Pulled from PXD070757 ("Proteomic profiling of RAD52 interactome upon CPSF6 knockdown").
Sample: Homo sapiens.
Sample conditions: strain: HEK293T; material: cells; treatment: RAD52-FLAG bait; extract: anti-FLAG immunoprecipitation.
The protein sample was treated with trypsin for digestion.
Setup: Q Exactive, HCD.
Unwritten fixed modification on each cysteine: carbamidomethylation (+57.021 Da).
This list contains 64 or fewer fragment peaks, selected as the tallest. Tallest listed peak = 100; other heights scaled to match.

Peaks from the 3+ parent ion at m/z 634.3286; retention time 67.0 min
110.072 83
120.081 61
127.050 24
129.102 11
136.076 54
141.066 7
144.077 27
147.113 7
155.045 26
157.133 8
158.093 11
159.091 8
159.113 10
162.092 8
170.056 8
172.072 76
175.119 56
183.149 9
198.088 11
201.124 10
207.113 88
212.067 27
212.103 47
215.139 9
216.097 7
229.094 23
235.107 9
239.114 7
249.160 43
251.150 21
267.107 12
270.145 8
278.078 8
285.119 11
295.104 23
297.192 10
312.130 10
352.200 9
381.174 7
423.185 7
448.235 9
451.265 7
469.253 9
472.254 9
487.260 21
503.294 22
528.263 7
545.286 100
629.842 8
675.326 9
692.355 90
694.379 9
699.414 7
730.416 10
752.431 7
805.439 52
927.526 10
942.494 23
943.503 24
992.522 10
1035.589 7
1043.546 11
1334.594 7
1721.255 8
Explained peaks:
y1	175.119
y3	448.235
y4	545.286
y5	692.355
y6	805.439
y7	942.494
y8	1043.546
b2	172.072
b3	229.094
y1-NH3	158.093
y4-NH3	528.263
y5-NH3	675.326
b2-NH3	155.045
b3-NH3	212.067
b4-H2O	312.130
a2	144.077
internal QS-H2O	198.088
internal VT	201.124
internal TL	215.139
internal QS	216.097
internal TH	239.114
internal HL	251.150
internal LTH	352.200
H immonium	110.072
F immonium	120.081
y7 iso1	943.503
Interpretation: NGGTQSVTLTHLFPLCR
Confidence: 99%
Alternatives: none in contention
Elemental formula: C82H133N25O25S
Calculated mass: 1899.9625 Da
Error: +0.8 ppm
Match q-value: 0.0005
From protein: Helicase MOV-10 (MOV10, Q9HCE1)
Residues the ladder does not order: N1-G2, T4-L9, L15-C16